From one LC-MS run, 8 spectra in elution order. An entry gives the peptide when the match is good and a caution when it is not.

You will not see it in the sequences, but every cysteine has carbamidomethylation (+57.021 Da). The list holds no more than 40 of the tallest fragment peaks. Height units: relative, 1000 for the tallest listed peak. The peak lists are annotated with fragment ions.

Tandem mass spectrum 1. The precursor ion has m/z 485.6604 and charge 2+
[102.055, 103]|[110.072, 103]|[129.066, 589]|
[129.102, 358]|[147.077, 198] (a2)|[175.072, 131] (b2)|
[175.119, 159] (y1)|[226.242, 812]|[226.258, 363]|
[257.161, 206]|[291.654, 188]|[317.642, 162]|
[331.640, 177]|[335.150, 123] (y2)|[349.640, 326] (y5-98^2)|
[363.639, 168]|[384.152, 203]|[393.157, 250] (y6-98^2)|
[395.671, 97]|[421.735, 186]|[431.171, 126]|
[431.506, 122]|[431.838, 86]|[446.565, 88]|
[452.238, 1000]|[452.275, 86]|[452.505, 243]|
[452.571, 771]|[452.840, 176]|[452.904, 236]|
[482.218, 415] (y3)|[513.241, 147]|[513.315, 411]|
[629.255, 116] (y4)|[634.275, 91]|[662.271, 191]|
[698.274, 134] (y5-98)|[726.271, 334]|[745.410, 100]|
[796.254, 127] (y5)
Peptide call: SSS(ph)M(ox)FCR 0.98
Monoisotopic mass: 969.3086 Da
Order not shown by the fragments: none

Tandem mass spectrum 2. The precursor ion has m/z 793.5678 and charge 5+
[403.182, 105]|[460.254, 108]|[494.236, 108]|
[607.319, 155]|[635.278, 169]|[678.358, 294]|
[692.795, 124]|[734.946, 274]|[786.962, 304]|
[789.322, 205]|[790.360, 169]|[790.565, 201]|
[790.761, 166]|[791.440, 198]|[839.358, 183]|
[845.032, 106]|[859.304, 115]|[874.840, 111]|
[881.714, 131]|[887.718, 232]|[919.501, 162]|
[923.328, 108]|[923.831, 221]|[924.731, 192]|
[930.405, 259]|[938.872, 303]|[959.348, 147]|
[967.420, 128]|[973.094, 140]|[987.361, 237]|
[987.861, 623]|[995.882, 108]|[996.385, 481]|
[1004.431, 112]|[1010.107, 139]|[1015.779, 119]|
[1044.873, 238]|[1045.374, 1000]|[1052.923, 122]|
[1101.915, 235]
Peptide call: unknown

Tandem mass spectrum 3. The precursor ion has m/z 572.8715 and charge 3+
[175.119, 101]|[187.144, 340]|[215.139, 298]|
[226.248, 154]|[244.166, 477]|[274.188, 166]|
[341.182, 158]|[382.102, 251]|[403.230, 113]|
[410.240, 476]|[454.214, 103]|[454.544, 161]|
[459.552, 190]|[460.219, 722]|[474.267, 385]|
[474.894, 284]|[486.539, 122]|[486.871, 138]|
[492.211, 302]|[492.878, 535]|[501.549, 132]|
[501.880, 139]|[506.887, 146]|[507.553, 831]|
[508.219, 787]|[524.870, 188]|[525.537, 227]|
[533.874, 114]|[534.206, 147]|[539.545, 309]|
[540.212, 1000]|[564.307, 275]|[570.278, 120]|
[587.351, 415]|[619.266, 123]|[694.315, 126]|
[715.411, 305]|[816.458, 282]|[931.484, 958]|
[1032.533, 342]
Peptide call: no confident match
A peptide near this m/z would explain some peaks: LTDTQLAEVR [z=2] - 175.119 y1, 215.139 b2, 274.188 y2, 403.230 y3, 474.267 y4, 587.351 y5, 715.411 y6, 816.458 y7, 931.484 y8, 1032.533 y9

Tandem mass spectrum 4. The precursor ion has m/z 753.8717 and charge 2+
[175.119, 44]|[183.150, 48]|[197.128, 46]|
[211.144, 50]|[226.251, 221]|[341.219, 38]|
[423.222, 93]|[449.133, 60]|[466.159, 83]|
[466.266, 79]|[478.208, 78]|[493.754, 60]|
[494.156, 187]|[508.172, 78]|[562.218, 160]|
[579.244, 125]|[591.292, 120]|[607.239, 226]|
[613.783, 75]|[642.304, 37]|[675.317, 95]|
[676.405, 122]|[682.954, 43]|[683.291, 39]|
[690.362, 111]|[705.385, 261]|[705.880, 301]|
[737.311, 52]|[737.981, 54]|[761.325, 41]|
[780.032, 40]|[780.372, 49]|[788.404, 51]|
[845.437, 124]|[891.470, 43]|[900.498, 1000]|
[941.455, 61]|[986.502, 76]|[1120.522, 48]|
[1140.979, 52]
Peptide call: unidentified

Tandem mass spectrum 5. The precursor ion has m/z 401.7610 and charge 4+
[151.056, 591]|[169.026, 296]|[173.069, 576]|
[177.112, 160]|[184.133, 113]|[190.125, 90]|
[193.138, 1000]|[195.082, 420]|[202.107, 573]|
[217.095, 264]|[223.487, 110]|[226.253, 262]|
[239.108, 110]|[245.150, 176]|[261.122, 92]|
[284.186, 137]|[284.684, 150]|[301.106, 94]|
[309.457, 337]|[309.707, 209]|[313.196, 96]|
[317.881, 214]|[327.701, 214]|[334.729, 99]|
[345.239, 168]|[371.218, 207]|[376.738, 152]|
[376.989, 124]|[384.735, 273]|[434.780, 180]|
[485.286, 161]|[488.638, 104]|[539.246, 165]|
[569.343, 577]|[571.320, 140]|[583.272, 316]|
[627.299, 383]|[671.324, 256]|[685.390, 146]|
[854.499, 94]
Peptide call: unassigned

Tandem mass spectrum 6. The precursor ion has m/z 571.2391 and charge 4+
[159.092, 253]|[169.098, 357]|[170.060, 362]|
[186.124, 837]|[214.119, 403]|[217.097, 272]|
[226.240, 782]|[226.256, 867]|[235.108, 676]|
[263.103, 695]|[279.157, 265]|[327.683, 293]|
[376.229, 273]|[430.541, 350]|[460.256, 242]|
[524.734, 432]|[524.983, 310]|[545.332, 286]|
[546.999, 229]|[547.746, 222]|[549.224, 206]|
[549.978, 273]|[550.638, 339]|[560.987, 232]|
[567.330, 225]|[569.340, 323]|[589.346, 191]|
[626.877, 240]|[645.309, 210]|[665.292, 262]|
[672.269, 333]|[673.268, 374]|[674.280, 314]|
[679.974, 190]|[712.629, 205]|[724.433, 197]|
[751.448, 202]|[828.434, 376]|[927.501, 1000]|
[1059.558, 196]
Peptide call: not identified

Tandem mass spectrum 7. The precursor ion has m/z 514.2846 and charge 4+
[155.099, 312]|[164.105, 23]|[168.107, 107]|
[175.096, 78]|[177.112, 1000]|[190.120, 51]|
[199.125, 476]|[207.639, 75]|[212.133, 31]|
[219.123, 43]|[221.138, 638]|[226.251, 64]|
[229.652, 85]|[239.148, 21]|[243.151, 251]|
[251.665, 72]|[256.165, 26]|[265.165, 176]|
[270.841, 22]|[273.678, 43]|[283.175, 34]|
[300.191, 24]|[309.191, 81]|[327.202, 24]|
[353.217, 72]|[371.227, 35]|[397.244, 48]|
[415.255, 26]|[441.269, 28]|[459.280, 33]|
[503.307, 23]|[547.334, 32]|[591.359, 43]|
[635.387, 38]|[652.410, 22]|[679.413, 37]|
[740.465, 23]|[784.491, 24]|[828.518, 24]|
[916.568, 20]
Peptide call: unknown

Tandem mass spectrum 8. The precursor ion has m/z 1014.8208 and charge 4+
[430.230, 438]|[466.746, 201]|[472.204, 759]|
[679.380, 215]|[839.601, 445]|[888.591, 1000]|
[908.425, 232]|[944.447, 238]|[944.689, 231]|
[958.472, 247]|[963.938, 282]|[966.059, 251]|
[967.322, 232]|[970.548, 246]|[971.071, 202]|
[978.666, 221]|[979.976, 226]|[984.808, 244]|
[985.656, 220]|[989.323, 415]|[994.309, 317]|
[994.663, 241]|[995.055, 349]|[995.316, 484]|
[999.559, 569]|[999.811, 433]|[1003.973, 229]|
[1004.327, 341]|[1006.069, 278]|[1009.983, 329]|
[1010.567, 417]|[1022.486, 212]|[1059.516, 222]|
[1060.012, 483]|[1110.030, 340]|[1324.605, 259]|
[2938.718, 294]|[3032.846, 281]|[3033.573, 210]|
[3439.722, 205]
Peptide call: no confident match

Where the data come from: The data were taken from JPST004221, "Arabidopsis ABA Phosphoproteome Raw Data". Sample origin: Arabidopsis thaliana. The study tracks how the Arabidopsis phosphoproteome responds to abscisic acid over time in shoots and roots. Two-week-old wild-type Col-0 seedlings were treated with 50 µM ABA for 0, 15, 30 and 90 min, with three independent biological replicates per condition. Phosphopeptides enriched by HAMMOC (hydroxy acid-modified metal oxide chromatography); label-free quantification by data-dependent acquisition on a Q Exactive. Digestion of the proteins employed trypsin. For these measurements the instrument was Q Exactive and fragmentation was done by HCD.